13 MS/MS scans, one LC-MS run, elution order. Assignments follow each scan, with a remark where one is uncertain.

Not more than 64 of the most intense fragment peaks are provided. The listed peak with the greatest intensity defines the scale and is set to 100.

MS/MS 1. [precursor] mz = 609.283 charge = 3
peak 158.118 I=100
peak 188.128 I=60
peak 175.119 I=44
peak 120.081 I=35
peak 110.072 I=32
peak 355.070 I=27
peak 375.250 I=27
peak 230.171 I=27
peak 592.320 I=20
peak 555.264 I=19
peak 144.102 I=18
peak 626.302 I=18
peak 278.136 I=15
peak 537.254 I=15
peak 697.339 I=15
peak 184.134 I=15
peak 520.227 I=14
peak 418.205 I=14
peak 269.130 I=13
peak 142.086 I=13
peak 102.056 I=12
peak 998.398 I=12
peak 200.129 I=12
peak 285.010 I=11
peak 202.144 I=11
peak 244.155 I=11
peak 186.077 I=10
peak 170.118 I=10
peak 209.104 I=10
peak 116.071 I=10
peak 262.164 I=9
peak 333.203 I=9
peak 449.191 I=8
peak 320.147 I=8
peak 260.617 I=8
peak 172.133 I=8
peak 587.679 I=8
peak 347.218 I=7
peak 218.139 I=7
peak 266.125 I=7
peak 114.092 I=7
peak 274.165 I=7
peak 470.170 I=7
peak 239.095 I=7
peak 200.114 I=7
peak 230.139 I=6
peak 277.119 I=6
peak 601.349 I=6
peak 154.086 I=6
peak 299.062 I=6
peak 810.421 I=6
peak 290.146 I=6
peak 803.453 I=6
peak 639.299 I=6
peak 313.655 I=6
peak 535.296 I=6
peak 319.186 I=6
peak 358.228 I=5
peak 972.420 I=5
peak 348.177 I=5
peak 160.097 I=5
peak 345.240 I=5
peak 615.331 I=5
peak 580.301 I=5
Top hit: unassigned
Precursor neutral mass: 1824.827 Da

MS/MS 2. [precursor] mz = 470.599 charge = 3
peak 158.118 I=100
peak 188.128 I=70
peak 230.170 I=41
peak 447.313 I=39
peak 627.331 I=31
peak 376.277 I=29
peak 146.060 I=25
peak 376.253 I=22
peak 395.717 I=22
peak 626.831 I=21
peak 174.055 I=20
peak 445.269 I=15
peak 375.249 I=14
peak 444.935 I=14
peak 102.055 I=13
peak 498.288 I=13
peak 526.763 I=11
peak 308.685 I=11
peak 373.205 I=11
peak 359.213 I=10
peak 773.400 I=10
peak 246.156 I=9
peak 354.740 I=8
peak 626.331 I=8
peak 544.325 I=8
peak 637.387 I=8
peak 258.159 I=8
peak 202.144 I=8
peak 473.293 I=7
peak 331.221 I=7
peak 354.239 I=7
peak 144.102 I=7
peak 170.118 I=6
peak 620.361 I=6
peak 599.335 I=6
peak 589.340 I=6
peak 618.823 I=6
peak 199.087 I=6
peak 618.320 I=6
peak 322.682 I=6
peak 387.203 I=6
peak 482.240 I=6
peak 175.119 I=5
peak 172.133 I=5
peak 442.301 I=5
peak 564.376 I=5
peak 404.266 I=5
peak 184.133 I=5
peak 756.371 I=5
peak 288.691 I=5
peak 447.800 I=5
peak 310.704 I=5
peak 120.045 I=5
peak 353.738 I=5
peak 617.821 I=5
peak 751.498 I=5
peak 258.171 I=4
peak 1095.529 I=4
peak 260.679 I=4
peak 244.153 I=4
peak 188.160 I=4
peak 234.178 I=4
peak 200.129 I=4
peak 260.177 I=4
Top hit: (tmt)-EREEW(kyn)AK(tmt) (confidence 0.90)
Calculated mass: 1408.7716 Da | Precursor neutral mass: 1408.775 Da
Labelled peaks:
  230.17 tag ion
  447.31 y2
  627.33 b3-NH3
  376.28 y1
  102.06 Imm-E
  498.29 b2-NH3
  359.21 b1
  773.40 b4
  637.39 y3
  258.16 b2++
  331.22 a1
  620.36 y3-NH3
  322.68 b3++
  387.20 b4++
  482.24 b5++
  756.37 b4-NH3

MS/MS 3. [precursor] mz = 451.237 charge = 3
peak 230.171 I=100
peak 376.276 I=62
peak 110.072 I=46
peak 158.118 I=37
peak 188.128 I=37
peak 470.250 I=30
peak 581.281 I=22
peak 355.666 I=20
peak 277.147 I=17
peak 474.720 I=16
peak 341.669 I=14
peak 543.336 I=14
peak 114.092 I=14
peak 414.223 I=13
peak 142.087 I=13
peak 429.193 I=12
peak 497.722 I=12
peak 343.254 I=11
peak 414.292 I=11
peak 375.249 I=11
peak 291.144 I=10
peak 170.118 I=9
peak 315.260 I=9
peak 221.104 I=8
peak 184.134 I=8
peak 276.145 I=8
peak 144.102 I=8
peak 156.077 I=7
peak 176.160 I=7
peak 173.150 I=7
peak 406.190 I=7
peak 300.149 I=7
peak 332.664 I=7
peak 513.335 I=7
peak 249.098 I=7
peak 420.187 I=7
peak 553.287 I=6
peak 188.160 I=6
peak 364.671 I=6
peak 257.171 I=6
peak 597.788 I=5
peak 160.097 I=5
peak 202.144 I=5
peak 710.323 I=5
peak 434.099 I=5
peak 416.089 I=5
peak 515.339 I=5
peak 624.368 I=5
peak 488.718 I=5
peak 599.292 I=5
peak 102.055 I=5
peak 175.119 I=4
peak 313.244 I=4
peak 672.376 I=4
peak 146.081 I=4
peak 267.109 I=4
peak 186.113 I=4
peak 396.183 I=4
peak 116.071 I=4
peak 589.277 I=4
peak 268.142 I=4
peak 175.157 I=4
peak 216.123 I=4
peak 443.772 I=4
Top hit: (tmt)-LAEEEHK(tmt) + a calcium ion in place of two protons (+37.947 Da) (site open) (confidence 0.90)
Precursor neutral mass: 1350.689 Da
Labelled peaks:
  230.17 tag ion
  376.28 y1
  110.07 Imm-H
  581.28 b3
  343.25 b1
  414.29 b2
  315.26 a1
  513.34 y2
  553.29 a3
  257.17 y2++
  710.32 b4
  624.37 y3-H2O
  488.72 b6++
  102.06 Imm-E

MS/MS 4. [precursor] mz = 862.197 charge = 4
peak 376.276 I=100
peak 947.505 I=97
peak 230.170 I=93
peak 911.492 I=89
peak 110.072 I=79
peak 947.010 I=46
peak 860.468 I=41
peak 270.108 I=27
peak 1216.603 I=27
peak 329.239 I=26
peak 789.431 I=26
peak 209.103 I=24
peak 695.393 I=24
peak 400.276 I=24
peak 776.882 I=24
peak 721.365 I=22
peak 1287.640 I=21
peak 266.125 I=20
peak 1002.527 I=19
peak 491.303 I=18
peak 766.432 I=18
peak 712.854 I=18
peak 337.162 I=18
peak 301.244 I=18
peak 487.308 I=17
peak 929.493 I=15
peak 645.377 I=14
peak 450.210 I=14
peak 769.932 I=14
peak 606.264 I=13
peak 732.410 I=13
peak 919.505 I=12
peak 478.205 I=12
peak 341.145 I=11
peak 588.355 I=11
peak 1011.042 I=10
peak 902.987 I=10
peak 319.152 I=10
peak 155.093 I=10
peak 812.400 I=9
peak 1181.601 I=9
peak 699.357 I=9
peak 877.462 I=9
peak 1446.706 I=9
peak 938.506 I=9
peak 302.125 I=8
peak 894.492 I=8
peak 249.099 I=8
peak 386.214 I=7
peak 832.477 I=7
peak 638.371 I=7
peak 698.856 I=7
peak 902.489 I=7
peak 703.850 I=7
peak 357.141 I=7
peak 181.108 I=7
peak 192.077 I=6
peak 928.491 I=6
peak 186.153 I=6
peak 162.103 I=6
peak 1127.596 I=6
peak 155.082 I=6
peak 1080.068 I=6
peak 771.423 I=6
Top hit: (tmt)-VASTGSGASPGDAHQAPGEK(tmt)GTEQAGFDK(tmt) via the M+1 peak (confidence 0.99)
Calculated mass: 3443.7526 Da | Precursor neutral mass: 3444.759 Da (M+1 peak)
Labelled peaks:
  376.28 y1
  947.51 b9
  230.17 tag ion
  911.49 y13++
  110.07 Imm-H
  947.01 y14++
  860.47 b8
  270.11 internal-PGD
  1216.60 b12
  329.24 b1
  789.43 b7
  209.10 internal-AH
  695.39 y4
  400.28 b2
  776.88 b15++
  1287.64 b13
  266.13 internal-HQ
  1002.53 y15-NH3++
  491.30 y2
  766.43 y5
  712.85 b14++
  337.16 internal-AHQ
  301.24 a1
  487.31 b3
  929.49 b9-H2O
  645.38 b5
  769.93 y10++
  606.26 internal-PGDAHQ
  732.41 b6
  919.51 a9
  478.21 internal-PGDAH
  341.15 internal-PGDA
  588.36 b4
  1011.04 y15++
  902.99 y13-H2O++ isotope
  812.40 b16++
  1181.60 y9
  877.46 y6-NH3
  938.51 y14-NH3++
  894.49 y6
  832.48 a8
  638.37 y3
  902.49 y13-H2O++
  703.85 b14-H2O++
  357.14 internal-SPGD
  181.11 internal-AH-CO
  155.08 internal-PG
  771.42 b7-H2O

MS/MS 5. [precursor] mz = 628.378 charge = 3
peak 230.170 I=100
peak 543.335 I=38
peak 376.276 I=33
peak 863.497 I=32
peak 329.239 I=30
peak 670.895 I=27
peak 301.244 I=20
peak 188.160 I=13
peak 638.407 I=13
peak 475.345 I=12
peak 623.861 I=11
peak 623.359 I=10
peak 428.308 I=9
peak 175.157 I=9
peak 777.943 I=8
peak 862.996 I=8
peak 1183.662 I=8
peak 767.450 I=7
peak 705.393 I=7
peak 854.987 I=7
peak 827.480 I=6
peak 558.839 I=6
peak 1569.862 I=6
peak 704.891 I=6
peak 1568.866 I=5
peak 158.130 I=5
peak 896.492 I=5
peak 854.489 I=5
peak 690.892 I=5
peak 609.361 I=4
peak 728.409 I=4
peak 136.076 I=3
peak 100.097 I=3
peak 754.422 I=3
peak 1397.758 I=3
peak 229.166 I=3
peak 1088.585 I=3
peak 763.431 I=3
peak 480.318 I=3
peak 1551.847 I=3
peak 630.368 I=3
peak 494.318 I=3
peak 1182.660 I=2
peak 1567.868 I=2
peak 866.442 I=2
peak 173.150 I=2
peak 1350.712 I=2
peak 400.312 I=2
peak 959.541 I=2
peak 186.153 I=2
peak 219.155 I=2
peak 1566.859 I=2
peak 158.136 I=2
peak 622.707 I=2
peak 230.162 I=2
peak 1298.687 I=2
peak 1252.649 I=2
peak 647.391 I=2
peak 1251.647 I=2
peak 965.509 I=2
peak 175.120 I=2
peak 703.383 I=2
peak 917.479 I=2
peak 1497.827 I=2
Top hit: (tmt)-VVDSK(tmt)EEYVK(tmt) (confidence 0.99)
Calculated mass: 1882.1020 Da | Precursor neutral mass: 1882.112 Da
Labelled peaks:
  230.17 tag ion
  543.34 b3
  376.28 y1
  329.24 b1
  670.90 y7++
  301.24 a1
  638.41 y3
  475.35 y2
  623.86 b7++ isotope
  623.36 b7++
  428.31 b2
  777.94 y9++
  767.45 y4
  705.39 b8++ isotope
  558.84 b6++
  704.89 b8++
  896.49 y5
  728.41 y8++
  136.08 Imm-Y
  754.42 b9++
  630.37 b4
  494.32 b5++
  400.31 a2
  703.38 internal-SK(tmt)EE

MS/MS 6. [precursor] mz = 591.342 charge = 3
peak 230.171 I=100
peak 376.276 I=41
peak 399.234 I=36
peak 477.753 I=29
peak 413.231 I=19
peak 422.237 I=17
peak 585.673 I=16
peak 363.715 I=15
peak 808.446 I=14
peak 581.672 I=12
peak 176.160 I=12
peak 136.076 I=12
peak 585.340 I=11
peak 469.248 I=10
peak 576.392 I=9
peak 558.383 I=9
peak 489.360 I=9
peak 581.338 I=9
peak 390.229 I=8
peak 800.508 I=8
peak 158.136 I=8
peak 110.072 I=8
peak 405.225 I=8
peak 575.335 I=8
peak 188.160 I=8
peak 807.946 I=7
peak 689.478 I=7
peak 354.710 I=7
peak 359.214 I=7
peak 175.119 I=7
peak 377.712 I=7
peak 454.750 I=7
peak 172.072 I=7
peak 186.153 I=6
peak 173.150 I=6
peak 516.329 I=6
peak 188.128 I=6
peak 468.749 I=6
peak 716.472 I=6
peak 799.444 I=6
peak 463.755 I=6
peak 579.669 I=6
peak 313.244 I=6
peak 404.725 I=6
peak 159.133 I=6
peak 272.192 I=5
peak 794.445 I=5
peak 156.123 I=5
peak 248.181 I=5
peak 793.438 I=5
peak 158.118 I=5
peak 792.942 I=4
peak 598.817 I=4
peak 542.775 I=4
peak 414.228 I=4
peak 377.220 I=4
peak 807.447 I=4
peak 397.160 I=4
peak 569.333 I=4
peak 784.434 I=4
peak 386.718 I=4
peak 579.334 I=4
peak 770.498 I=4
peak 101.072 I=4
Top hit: none found
Precursor neutral mass: 1771.004 Da

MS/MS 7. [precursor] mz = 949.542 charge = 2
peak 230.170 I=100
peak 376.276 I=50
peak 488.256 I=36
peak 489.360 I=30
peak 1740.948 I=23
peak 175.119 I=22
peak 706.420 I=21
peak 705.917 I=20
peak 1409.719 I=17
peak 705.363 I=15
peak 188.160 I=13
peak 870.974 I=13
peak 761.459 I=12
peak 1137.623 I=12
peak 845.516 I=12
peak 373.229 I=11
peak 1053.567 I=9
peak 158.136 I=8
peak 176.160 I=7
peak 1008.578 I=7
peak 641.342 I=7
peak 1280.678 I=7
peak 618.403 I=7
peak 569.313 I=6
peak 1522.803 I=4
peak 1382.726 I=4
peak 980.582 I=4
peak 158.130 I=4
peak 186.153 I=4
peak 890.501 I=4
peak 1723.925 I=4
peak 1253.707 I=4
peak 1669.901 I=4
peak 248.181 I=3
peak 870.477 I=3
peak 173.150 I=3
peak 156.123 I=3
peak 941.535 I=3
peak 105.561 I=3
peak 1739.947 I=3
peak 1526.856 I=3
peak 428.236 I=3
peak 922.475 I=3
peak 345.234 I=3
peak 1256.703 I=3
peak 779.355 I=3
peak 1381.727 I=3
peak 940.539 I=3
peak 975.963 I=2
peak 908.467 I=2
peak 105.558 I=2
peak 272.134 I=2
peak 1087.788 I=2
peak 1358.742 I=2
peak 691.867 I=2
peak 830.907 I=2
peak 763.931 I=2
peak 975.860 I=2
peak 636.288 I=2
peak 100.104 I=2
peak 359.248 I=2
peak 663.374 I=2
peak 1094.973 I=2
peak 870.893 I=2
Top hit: (tmt)-E(me)DK(tmt)YEE(me)EIK(tmt) (confidence 0.90)
Calculated mass: 1897.0653 Da | Precursor neutral mass: 1897.069 Da
Labelled peaks:
  230.17 tag ion
  376.28 y1
  488.26 b2
  489.36 y2
  706.42 y7++ isotope
  705.92 y7++
  1409.72 b7
  705.36 b7++
  761.46 y4
  1137.62 b5
  845.52 b3
  373.23 b1
  1053.57 y6
  1008.58 b4
  1280.68 b6
  618.40 y3
  569.31 b5++
  1522.80 b8
  1382.73 a7 isotope
  980.58 a4
  890.50 y5
  345.23 a1
  1381.73 a7
  940.54 p-H2O++
  359.25 y1-NH3

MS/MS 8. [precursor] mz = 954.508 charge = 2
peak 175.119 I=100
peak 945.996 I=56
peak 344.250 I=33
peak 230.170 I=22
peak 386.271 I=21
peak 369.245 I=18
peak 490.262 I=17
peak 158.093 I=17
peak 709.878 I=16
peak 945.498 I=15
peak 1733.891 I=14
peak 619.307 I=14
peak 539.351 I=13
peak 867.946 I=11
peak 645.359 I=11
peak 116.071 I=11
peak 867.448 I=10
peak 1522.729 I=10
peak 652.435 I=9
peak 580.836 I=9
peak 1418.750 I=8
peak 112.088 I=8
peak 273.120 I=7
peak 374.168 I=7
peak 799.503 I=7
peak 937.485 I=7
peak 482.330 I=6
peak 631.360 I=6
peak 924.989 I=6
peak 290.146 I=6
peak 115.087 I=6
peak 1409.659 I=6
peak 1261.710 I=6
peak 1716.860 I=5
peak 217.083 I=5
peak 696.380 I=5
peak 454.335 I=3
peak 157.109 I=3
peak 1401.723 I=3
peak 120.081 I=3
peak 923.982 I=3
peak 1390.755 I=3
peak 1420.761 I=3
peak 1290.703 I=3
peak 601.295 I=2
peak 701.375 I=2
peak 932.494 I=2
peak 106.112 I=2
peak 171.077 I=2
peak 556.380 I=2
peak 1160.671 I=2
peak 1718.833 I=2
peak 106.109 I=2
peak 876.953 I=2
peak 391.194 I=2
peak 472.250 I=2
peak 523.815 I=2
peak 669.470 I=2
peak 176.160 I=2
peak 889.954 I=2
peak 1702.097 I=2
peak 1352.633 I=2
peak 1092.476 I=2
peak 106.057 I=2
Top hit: (tmt)-RIGIFSE(me)NEEVTDR (confidence 0.85); or anything else (confidence 0.15)
Calculated mass: 1906.9951 Da | Precursor neutral mass: 1907.001 Da
Labelled peaks:
  175.12 y1
  946.00 p-NH3++
  230.17 tag ion
  386.27 b1
  490.26 y4
  158.09 y1-NH3
  709.88 b10++
  945.50 p-H2O++
  1733.89 b13
  619.31 y5
  539.35 b3-NH3
  867.95 b13++ isotope
  645.36 b9++
  867.45 b13++
  1522.73 y13
  652.44 b4-NH3
  580.84 b8++
  1418.75 b10
  112.09 Imm-R-NH3
  273.12 y2-NH3
  374.17 y3-NH3
  799.50 b5-NH3
  482.33 b2-NH3
  290.15 y2
  1409.66 y12
  1716.86 b13-NH3
  217.08 internal-TD
  157.11 y1-H2O
  1401.72 b10-NH3
  120.08 Imm-F
  1390.76 a10
  601.30 y5-H2O
  556.38 b3
  1160.67 b8
  391.19 y3
  472.25 y4-H2O
  523.82 b7++
  669.47 b4
  1352.63 y11
  1092.48 y9

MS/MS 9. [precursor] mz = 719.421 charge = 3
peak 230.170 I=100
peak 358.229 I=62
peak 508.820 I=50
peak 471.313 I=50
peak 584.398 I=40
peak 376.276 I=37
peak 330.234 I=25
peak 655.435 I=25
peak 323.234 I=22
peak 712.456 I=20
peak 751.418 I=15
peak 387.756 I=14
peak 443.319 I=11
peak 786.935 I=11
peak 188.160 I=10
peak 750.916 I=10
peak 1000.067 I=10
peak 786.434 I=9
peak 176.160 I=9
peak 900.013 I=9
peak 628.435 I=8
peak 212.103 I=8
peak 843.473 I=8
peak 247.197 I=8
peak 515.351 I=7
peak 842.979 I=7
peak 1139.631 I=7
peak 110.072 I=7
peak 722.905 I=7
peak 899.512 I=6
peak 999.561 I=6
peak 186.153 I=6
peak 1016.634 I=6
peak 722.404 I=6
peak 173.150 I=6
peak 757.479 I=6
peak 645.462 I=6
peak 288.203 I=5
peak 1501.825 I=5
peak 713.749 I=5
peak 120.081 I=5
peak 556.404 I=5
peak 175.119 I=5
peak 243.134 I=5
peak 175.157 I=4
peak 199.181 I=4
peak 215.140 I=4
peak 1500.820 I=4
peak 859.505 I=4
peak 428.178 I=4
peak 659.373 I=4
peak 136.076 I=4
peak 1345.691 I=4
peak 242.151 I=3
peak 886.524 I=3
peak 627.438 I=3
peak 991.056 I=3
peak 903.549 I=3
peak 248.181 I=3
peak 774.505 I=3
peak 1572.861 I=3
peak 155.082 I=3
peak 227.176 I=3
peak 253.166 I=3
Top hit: (tmt)-QLLAGPNTDLEELRK(tmt) via the M+1 peak (confidence 0.90)
Calculated mass: 2154.2414 Da | Precursor neutral mass: 2155.241 Da (M+1 peak)
Labelled peaks:
  230.17 tag ion
  358.23 b1
  508.82 y6++
  471.31 b2
  584.40 b3
  376.28 y1
  330.23 a1
  655.44 b4
  323.23 y3++
  712.46 b5
  751.42 y11++ isotope
  387.76 y4++
  443.32 a2
  786.94 y12++ isotope
  750.92 y11++
  786.43 y12++
  900.01 y14++ isotope
  628.44 y3-NH3
  212.10 internal-PN
  843.47 y13++ isotope
  515.35 y2-NH3
  842.98 y13++
  1139.63 b9
  722.91 y10++ isotope
  899.51 y14++
  1016.63 y6
  722.40 y10++
  757.48 y4-NH3
  645.46 y3
  1501.83 y11 isotope
  556.40 a3
  243.13 internal-LE
  199.18 internal-LL-CO
  215.14 internal-LE-CO
  1500.82 y11
  428.18 internal-PNTD
  242.15 internal-LAG
  886.52 y5-NH3
  627.44 a4
  903.55 y5
  774.51 y4
  155.08 internal-GP
  227.18 internal-LL

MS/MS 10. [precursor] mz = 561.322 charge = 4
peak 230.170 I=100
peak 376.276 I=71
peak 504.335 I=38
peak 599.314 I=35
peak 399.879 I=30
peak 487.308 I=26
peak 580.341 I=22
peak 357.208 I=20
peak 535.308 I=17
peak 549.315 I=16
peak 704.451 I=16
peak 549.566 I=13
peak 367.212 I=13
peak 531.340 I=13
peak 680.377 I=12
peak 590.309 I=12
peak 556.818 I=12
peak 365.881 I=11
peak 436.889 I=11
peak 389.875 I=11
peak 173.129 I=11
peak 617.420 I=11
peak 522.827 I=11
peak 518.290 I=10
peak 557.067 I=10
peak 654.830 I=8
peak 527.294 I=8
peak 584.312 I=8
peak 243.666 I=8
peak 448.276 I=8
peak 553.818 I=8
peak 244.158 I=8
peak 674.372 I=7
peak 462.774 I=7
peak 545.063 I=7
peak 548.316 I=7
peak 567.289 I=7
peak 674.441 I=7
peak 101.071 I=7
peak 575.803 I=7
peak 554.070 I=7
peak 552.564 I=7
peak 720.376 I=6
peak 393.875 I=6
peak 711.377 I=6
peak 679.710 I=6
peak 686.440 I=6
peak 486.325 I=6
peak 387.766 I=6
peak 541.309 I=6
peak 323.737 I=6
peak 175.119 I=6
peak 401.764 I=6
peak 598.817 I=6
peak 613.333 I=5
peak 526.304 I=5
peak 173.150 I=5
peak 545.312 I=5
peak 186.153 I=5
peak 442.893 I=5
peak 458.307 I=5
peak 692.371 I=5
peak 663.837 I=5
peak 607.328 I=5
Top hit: (tmt)-SK(tmt)QLEDELVSLQK(tmt) with a calcium ion in place of two protons (+37.947 Da) (unlocalised) (confidence 0.90)
Precursor neutral mass: 2241.259 Da
Labelled peaks:
  230.17 tag ion
  376.28 y1
  504.34 y2
  599.31 b6++
  487.31 y2-NH3
  704.45 y4
  590.31 b6-H2O++
  556.82 p-H2O++++
  617.42 y3
  522.83 b5++
  557.07 p-NH3++++
  654.83 b7-H2O++
  244.16 y2-NH3++
  101.07 Imm-Q
  720.38 b8++
  711.38 b8-H2O++
  686.44 y4-H2O
  486.33 y2-H2O
  401.76 b3++
  458.31 b4++
  663.84 b7++

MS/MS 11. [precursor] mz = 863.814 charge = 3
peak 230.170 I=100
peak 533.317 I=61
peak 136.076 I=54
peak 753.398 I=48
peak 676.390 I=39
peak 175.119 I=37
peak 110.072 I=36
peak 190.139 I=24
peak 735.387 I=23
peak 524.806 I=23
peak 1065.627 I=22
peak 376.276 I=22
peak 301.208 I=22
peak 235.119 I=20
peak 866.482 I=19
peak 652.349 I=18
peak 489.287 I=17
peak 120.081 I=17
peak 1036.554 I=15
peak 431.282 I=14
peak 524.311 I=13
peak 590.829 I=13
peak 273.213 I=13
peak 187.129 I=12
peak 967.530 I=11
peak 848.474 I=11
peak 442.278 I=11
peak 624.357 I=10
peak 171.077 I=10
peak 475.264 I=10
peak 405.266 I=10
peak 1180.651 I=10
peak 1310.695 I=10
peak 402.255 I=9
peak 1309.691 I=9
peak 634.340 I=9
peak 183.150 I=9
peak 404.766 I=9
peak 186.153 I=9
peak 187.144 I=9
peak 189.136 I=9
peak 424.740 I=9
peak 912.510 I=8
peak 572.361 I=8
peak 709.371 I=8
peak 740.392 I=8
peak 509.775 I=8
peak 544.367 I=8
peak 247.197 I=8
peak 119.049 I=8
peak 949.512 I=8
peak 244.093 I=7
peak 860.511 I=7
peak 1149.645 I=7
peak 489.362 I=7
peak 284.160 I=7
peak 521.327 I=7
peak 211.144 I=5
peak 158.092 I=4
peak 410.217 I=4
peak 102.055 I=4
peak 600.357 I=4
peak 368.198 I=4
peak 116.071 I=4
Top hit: (tmt)-ATSYTITSLIEN(deam)QEYK(tmt)IR (confidence 0.90)
Calculated mass: 2588.4103 Da | Precursor neutral mass: 2588.420 Da
Labelled peaks:
  230.17 tag ion
  533.32 y6++
  136.08 Imm-Y
  753.40 b5
  175.12 y1
  735.39 b5-H2O
  524.81 y6-NH3++
  1065.63 y6
  301.21 b1
  866.48 b6
  652.35 b4
  489.29 b3
  1036.55 b8-H2O
  524.31 y6-H2O++
  590.83 y7++
  273.21 a1
  967.53 b7
  848.47 b6-H2O
  624.36 a4
  1180.65 y7
  1310.70 y8 isotope
  402.26 b2
  1309.69 y8
  634.34 b4-H2O
  404.77 y4++
  949.51 b7-H2O
  244.09 internal-N(deam)Q
  1149.65 b9-H2O
  521.33 internal-YK(tmt)
  158.09 y1-NH3
  102.06 Imm-E

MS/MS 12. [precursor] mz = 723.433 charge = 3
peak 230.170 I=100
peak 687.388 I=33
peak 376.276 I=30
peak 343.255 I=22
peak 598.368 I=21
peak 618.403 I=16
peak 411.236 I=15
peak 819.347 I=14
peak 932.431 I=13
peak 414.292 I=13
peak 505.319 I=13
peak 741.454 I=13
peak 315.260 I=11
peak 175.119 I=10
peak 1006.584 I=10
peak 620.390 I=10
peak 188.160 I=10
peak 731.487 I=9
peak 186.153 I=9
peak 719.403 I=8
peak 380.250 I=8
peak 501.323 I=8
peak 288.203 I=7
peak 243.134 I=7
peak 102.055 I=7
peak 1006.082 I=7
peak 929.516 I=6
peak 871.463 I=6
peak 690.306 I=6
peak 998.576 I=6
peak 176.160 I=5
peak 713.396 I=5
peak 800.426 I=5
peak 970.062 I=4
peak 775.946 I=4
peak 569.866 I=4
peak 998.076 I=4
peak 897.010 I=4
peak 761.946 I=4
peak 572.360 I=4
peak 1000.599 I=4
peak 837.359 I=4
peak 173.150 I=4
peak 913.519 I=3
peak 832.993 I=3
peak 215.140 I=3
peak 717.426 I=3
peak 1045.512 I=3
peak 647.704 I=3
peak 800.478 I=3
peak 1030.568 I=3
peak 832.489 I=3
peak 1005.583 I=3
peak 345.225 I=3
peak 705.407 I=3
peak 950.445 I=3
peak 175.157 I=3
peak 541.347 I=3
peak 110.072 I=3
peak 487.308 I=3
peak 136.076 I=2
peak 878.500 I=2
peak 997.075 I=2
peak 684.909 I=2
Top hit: TGTGK(tmt)TFSFAIPLIEK(tmt) (confidence 0.35); or anything else (confidence 0.65)
Precursor neutral mass: 2167.277 Da
Labelled peaks:
  230.17 tag ion
  376.28 y1
  618.40 y3
  505.32 y2
  731.49 y4
  719.40 b12++
  102.06 Imm-E
  775.95 b13++
  897.01 b15++
  832.99 b14++ isotope
  717.43 p-H2O+++
  832.49 b14++
  487.31 y2-H2O

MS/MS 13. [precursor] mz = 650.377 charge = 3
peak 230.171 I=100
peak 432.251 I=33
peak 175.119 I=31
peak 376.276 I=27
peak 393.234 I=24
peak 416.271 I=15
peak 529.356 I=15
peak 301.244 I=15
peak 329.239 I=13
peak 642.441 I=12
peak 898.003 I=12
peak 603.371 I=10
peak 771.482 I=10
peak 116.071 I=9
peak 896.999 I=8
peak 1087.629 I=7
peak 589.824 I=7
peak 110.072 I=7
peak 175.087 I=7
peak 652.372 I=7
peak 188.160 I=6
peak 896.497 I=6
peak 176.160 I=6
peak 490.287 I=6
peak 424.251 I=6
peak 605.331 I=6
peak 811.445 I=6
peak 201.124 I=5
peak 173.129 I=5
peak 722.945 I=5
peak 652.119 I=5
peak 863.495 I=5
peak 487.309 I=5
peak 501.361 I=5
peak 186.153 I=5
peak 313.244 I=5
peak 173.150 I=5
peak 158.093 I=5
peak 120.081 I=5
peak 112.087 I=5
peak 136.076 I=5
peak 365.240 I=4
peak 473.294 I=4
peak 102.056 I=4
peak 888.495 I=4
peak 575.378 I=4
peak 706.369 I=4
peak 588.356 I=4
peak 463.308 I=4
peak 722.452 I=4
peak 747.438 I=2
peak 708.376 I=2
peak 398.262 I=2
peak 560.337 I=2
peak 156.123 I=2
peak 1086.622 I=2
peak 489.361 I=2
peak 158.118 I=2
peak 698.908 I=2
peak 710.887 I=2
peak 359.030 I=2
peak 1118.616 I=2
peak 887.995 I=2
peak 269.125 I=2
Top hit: (tmt)-VSILESLDK(tmt)W(ox)ER (confidence 0.75); or anything else (confidence 0.25)
Precursor neutral mass: 1948.109 Da
Labelled peaks:
  230.17 tag ion
  432.25 y4++
  175.12 y1
  416.27 b2
  529.36 b3
  301.24 a1
  329.24 b1
  642.44 b4
  771.48 b5
  589.82 y7++
  863.50 y4
  501.36 a3
  158.09 y1-NH3
  112.09 Imm-R-NH3
  102.06 Imm-E
  722.45 b9++
  398.26 b2-H2O
  1086.62 b8
  710.89 y9++

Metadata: Derived from Mus musculus. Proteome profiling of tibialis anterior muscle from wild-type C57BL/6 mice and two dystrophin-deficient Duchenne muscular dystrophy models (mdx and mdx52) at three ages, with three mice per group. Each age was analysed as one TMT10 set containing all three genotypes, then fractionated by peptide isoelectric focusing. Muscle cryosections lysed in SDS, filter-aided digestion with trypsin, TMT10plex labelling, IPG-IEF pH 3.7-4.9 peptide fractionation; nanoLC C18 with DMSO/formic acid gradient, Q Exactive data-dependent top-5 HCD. Sample details: strain: C57BL/6 background; material: tibialis anterior muscle; health: mixed: healthy and Duchenne muscular dystrophy models; time: 16 weeks of age; multiplexed genotypes: wild type, mdx, mdx52 (3 mice each); fraction: IEF fraction 67. Enzymatic digestion was performed using trypsin. The measurements used Q Exactive as the mass spectrometer and HCD for fragmentation.